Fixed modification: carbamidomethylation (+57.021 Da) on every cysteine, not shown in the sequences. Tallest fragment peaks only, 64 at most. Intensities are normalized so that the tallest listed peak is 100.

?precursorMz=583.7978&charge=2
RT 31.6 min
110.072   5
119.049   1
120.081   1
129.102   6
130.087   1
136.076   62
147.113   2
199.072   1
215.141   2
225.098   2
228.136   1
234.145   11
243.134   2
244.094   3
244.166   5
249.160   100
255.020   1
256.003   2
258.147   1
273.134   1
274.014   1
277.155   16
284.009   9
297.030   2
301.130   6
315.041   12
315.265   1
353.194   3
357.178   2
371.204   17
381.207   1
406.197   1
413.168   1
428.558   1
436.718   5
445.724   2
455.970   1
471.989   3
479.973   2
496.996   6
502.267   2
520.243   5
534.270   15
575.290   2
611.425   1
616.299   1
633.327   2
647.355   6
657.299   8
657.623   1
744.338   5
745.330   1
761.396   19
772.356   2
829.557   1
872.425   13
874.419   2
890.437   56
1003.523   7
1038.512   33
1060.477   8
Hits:
  YIENIYHSK - 0.99
PTMs: none; Molecular formula: C54H79N13O16; Calculated mass: 1165.5768 Da; Protein's organism: Homo sapiens
Fragment matches: 110.072 [immonium H]; 129.102 [y1-H2O]; 130.087 [y1-NH3]; 136.076 [immonium Y]; 147.113 [y1]; 215.141 [internal IE-CO]; 225.098 [internal HS]; 228.136 [internal NI]; 234.145 [y2]; 243.134 [internal IE]; 244.094 [internal EN]; 249.160 [a2]; 273.134 [internal YH-CO]; 277.155 [b2]; 301.130 [internal YH]; 353.194 [y3-H2O]; 357.178 [internal IEN]; 371.204 [y3]; 406.197 [b3]; 436.718 [y7-H2O 2+]; 445.724 [y7 2+]; 502.267 [y8 2+]; 520.243 [b4]; 534.270 [y4]; 575.290 [parent-NH3 2+]; 616.299 [b5-NH3]; 633.327 [b5]; 647.355 [y5]; 761.396 [y6]; 872.425 [y7-H2O]; 890.437 [y7]; 1003.523 [y8]

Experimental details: Organism: Homo sapiens. Proteins were cut into peptides with trypsin. The data were collected using HCD fragmentation.